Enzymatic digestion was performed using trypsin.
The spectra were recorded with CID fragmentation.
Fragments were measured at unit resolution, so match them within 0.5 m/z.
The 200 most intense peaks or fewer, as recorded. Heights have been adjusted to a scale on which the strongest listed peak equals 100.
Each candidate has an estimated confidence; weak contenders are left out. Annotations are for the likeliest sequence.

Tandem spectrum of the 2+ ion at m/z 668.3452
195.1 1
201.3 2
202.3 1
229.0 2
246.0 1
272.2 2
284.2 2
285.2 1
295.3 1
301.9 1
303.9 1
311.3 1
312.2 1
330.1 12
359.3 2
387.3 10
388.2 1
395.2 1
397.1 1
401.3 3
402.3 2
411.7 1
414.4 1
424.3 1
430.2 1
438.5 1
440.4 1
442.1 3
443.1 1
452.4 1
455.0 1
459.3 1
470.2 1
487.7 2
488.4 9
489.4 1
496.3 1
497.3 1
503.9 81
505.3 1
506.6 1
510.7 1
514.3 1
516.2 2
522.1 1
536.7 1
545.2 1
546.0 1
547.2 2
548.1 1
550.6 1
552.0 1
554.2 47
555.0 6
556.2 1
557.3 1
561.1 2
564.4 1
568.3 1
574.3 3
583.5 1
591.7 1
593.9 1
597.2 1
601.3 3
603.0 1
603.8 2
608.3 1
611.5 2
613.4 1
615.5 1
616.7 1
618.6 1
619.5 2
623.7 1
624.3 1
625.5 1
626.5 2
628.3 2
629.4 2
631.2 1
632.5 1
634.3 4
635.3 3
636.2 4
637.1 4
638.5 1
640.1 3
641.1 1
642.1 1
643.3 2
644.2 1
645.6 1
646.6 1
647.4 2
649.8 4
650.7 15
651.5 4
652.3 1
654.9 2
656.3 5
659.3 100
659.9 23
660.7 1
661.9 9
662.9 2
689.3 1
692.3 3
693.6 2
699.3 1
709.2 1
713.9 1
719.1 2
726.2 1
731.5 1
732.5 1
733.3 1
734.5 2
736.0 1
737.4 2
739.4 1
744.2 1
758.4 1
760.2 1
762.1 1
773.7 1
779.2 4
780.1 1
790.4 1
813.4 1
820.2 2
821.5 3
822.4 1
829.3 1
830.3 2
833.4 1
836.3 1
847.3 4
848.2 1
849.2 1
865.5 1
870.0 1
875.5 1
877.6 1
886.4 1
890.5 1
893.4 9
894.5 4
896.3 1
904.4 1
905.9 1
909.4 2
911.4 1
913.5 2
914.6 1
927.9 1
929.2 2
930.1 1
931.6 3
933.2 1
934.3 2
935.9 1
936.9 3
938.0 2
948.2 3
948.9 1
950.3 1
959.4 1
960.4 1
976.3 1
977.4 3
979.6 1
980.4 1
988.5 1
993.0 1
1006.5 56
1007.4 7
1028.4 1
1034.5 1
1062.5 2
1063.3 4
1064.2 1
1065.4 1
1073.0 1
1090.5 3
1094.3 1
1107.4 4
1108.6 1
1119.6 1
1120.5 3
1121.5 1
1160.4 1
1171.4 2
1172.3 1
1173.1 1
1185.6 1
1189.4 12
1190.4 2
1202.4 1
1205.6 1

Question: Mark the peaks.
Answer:
b3	330.1
y3	359.3
y9^2	503.9
y10^2	554.2
y5	574.3
parent-H2O^2	659.3
b9	977.4
y9	1006.5
y9 isotope	1007.4
y10	1107.4
y10 isotope	1108.6
b11	1189.4
b11 isotope	1190.4

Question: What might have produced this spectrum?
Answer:
* DLTPSM[+15.9949]TSQIVK: confident

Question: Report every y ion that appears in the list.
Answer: y3, y5, y9 and y10.

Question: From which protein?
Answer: Phosphoenolpyruvate-protein phosphotransferase (SAMN02745229_00590, A0A1M5TQV7, Butyrivibrio fibrisolvens), residues 159 to 170.